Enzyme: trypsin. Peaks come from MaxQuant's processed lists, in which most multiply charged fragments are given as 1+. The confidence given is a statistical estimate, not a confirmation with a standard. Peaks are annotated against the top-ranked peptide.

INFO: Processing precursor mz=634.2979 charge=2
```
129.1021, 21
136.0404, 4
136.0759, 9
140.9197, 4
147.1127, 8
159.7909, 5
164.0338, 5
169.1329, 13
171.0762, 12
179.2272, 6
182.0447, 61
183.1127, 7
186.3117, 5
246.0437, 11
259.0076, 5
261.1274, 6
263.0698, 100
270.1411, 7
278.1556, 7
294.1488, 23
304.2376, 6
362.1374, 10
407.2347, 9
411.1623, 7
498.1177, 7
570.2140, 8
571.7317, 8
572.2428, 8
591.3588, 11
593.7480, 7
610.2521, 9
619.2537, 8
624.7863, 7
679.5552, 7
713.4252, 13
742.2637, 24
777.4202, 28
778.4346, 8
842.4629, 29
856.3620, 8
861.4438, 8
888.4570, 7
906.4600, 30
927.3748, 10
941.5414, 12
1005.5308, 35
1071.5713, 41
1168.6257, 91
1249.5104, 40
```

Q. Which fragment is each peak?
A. 147.1127 y(1)+ +K; 294.1488 y(2)+ +M[+15.9949]; 407.2347 y(3)+ +L; 591.3588 y(5)+ +LA; 777.4202 y(7)+ +AD; 906.4600 y(8)+ +E; 1005.5308 y(9)+ +V; 263.0698 b(2)+ +DM[+15.9949]; 362.1374 b(3)+ +V; 129.1021 y(1)-H2O+; 713.4252 y(7)-CH4SO+; 842.4629 y(8)-CH4SO+; 888.4570 y(8)-H2O+

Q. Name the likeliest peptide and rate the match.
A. DM[+15.9949]VEADLALM[+15.9949]K
Confidence: near certain, 99%

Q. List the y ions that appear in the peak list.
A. y1, y2, y3, y5, y7, y8 and y9.

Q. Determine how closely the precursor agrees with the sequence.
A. The deviation from the calculated m/z of 634.2991 is -1.8 ppm.

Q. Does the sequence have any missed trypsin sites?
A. It has none.